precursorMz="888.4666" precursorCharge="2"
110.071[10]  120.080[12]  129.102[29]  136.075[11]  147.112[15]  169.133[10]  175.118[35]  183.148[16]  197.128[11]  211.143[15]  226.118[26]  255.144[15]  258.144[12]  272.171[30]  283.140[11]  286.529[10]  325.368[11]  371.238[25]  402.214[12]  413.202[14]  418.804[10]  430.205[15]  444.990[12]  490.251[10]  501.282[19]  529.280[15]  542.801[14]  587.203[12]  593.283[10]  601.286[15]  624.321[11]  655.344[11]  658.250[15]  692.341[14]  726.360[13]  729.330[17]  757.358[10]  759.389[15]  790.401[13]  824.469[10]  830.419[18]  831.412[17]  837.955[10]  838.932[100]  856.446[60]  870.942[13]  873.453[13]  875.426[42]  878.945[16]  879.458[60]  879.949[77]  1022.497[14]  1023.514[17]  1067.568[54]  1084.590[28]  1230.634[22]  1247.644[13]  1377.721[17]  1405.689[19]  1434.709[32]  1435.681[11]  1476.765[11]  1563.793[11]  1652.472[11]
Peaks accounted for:
175.118	y_1 +R
272.171	y_2 +P
371.238	y_3 +V
1084.590	y_9
542.801	y_9++
1247.644	y_10 +Y
624.321	y_10++
790.401	y_13++ +QGF
838.932	y_14++ +P
197.128	b_2 +VP
529.280	b_5 +QGF
692.341	b_6 +Y
1405.689	b_12
255.144	y_2-NH3
856.446	y_7-H2O
1067.568	y_9-NH3
1230.634	y_10-NH3
1377.721	y_11-NH3
1434.709	y_12-NH3
830.419	y_14-NH3++
169.133	a_2
501.282	a_5
879.458	precursor-H2O++
879.949	precursor-NH3++
183.148	internal PI-CO
211.143	internal PI
226.118	internal PQ
283.140	internal PQG
430.205	internal PQGF
120.080	imm. F
136.075	imm. Y
Shortlist: {"VPQGFYPISMREVPR": "99%"}
Chemical formula: C81H126N22O21S
Theoretical neutral mass: 1774.9189 Da
Bonds covered: 7 of 14
Observed mass: 1774.919 Da
Residues the ladder does not order: Q3-F5, P7-E12

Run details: The sample: run type: standard. Fragmentation used: HCD. Sample: chemically synthesised peptides.